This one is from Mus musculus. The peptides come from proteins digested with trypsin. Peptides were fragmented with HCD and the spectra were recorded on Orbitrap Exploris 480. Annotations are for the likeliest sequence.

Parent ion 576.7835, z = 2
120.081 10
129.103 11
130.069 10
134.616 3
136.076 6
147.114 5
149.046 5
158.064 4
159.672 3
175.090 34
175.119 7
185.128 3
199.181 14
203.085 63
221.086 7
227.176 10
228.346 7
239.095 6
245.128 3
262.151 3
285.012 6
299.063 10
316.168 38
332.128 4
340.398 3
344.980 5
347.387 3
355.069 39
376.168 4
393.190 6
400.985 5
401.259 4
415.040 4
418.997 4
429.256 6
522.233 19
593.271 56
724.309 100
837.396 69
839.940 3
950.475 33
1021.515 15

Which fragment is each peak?
175.119 y1, 262.151 y2, 393.190 y3, 522.233 y4, 593.271 y5, 724.309 y6, 837.396 y7, 950.475 y8, 1021.515 y9, 203.085 b2, 316.168 b3, 429.256 b4, 245.128 y2-NH3, 376.168 y3-NH3, 175.090 a2, 401.259 a4, 185.128 AL internal, 199.181 LL-CO internal, 227.176 LL internal, 332.128 MAE internal

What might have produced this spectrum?
MALLMAEMSR
P(correct): 99%

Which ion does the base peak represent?
m/z 724.309 represents y6, namely the last 6 residues (MAEMSR), charge 1+.